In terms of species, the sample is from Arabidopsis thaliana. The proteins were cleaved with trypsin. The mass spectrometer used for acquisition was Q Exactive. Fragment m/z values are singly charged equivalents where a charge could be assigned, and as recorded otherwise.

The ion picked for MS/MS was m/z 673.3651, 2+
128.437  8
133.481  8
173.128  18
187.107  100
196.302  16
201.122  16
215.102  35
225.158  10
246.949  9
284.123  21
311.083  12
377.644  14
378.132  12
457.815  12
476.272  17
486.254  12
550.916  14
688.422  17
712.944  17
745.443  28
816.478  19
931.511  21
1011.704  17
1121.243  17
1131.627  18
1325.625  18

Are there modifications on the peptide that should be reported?
None to report.

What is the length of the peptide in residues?
It contains 13 residues.

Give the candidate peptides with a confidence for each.
DVSLDAGVLSELK
Posterior probability: 99%

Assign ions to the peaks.
173.128 -> internal SL-CO | 187.107 -> a2 | 201.122 -> internal SL | 215.102 -> b2 | 284.123 -> b3-H2O | 476.272 -> y4 | 688.422 -> y6 | 745.443 -> y7 | 816.478 -> y8 | 931.511 -> y9 | 1131.627 -> y11

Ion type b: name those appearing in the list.
b2.

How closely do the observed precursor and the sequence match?
The m/z should be 673.3641 in theory, so the error is +1.5 ppm.

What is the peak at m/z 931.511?
What appears at m/z 931.511 is y9, namely the last 9 residues (DAGVLSELK), charge 1+.